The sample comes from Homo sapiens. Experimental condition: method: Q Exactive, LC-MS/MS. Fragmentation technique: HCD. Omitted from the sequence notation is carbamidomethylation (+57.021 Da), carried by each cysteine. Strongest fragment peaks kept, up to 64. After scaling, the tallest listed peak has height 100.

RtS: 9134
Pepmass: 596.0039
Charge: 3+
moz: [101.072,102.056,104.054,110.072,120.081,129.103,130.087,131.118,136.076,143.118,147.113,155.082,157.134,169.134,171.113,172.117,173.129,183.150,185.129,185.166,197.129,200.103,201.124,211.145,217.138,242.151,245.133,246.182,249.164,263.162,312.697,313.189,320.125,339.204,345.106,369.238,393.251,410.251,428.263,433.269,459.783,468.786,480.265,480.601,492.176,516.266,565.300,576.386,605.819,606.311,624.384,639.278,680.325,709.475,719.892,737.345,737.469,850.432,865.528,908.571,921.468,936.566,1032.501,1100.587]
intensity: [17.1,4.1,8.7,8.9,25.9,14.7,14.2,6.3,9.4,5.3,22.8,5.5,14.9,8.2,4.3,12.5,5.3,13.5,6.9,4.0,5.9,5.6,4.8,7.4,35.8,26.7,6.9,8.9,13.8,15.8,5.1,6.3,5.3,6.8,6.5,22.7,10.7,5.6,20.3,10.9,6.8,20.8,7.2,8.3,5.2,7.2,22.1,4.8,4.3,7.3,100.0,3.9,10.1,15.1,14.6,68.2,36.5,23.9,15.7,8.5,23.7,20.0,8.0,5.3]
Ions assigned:
ion	m/z
y1	147.113
y2	246.182
y3	393.251
y3 2+	197.129
y5	565.300
y6	680.325
y7	737.345
y8	850.432
y9	921.468
b4	428.263
b5 2+	263.162
b6	624.384
b6 2+	312.697
b7	737.469
b7 2+	369.238
b8	865.528
b8 2+	433.269
b9	936.566
b9 2+	468.786
y1-H2O	129.103
y1-NH3	130.087
y10-NH3	1032.501
y10-H2O 2+	516.266
b4-H2O	410.251
b9-H2O 2+	459.783
a7	709.475
a9	908.571
int(LG-CO)	143.118
int(AL-CO)	157.134
int(LG)	171.113
int(AL)	185.129
int(QA)	200.103
int(LQ)	242.151
int(LQA)	313.189
int(GDF)	320.125
int(GDGD)	345.106
imm Q	101.072
imm F	120.081
Assignment: RLGTPVLQALGDGDFVK
Conf.: 99%
PTMs: none | Formula: C80H132N22O24 | Monoisotopic mass: 1784.9785 Da | Explained intensity: 75% | Bonds covered: 12 of 16 | Source protein: Phosphoenolpyruvate carboxykinase [GTP], mitochondrial (PCK2, Q16822) | Residues: 193-209 | Species: Homo sapiens | Precursor neutral mass: 1784.990 Da | Residues the ladder does not order: R1-T4, G13-D14